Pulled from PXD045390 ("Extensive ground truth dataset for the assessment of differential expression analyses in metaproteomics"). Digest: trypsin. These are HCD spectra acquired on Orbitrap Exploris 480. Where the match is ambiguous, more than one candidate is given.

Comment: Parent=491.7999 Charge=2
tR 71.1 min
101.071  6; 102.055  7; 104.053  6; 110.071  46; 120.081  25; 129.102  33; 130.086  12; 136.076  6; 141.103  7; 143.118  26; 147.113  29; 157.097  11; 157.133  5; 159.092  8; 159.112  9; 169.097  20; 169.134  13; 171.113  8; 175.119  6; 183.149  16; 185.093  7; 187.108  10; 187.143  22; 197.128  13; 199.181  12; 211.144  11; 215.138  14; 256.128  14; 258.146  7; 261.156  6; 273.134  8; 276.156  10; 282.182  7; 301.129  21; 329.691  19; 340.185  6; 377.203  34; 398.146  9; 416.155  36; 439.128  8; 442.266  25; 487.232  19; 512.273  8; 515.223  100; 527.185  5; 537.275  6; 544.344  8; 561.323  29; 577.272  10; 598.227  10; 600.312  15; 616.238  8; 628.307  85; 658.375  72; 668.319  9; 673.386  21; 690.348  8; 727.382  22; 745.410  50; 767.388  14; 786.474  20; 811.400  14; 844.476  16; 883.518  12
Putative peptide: VPLEVALNK (probable)
Mods: none; Formula: C45H79N11O13; Precursor error: -0.6 ppm; Share of listed intensity explained: 17%; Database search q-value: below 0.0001; Observed mass: 981.585 Da; Order not fixed by the main ion series: V5-L7
Peak identities:
101.071  6 (none); 102.055  7 (Imm-E); 104.053  6 (none); 110.071  46 (none); 120.081  25 (none); 129.102  33 (y1-H2O+); 130.086  12 (y1-NH3+); 136.076  6 (none); 141.103  7 (none); 143.118  26 (none); 147.113  29 (y1+); 157.097  11 (none); 157.133  5 (none); 159.092  8 (none); 159.112  9 (none); 169.097  20 (none); 169.134  13 (a2+); 171.113  8 (none); 175.119  6 (none); 183.149  16 (none); 185.093  7 (none); 187.108  10 (none); 187.143  22 (none); 197.128  13 (b2+); 199.181  12 (none); 211.144  11 (none); 215.138  14 (none); 256.128  14 (none); 258.146  7 (none); 261.156  6 (y2+); 273.134  8 (none); 276.156  10 (none); 282.182  7 (none); 301.129  21 (none); 329.691  19 (none); 340.185  6 (none); 377.203  34 (none); 398.146  9 (none); 416.155  36 (none); 439.128  8 (none); 442.266  25 (y8++); 487.232  19 (none); 512.273  8 (none); 515.223  100 (none); 527.185  5 (none); 537.275  6 (none); 544.344  8 (y5+); 561.323  29 (none); 577.272  10 (none); 598.227  10 (none); 600.312  15 (none); 616.238  8 (none); 628.307  85 (none); 658.375  72 (none); 668.319  9 (none); 673.386  21 (y6+); 690.348  8 (none); 727.382  22 (none); 745.410  50 (none); 767.388  14 (none); 786.474  20 (y7+); 811.400  14 (none); 844.476  16 (none); 883.518  12 (y8+)
Probable second peptide in the scan: HYDVIVSPAITEK [z=3] - y2+ 276.156 | b2+ 301.129 | y3+ 377.203 | b3+ 416.155 | b4+ 515.223 | y5+ 561.323 | b5+ 628.307 | y6+ 658.375 | y7+ 745.410 | y8+ 844.476